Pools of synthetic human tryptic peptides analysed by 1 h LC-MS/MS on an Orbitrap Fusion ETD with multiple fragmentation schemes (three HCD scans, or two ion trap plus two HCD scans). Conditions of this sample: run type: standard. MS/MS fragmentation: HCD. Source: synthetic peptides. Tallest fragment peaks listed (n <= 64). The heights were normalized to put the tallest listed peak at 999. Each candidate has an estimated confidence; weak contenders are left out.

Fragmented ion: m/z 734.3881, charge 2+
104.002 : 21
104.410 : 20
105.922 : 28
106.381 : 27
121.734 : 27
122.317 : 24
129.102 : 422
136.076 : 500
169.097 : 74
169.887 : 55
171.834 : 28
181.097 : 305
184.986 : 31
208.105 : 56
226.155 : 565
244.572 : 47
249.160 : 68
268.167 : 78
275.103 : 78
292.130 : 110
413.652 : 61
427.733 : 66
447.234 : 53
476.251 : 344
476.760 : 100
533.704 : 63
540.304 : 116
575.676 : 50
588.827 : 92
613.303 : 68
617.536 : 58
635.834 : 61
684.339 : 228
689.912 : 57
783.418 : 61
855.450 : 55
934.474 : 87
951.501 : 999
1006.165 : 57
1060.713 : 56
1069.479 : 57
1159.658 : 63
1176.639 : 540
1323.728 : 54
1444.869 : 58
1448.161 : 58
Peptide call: YQPKPAVAHTAER (very high)
Modified residues: none
Formula: C65H102N20O19
Theoretical neutral mass: 1466.7630 Da
Intensity explained: 65%
Neutral mass: 1466.762 Da
Interpreted peaks: 136.076: Imm-Y; 169.097: internal PA; 226.155: internal PK; 268.167: internal PAV; 275.103: b2-17; 292.130: b2; 427.733: y8^2; 476.251: y4; 540.304: y10^2; 588.827: y11^2; 613.303: y5; 684.339: y6; 783.418: y7; 934.474: y9-17; 951.501: y9; 1176.639: y11